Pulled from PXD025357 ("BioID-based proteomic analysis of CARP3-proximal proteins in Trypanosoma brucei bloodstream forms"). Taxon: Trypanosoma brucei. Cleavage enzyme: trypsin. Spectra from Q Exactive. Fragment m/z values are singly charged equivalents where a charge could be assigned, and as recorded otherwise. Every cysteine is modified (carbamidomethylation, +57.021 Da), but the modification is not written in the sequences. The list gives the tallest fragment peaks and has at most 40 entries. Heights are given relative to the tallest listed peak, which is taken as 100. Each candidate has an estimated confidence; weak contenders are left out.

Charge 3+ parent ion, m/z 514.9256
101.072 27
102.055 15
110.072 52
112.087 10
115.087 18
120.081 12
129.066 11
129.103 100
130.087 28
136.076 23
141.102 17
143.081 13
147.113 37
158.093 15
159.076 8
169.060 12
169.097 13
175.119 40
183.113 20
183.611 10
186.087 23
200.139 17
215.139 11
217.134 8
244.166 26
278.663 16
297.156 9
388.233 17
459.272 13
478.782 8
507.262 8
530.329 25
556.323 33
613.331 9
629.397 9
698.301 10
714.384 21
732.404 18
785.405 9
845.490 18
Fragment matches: 175.119 -> y1, 388.233 -> y4, 459.272 -> y5, 556.323 -> y6, 278.663 -> y6²⁺, 158.093 -> y1-NH3, 101.072 -> immonium Q, 112.087 -> immonium R-NH3
Possible sequences:
1. LRNTGQSDDPAAAAR | 90%
PTMs: none; Elemental formula: C61H103N23O24; Monoisotopic mass: 1541.7546 Da; Precursor error: +0.2 ppm; Intensity explained: 22%; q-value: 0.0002; Protein's organism: Trypanosoma brucei; Observed mass: 1541.755 Da; Residues whose order the peaks leave open: L1-D9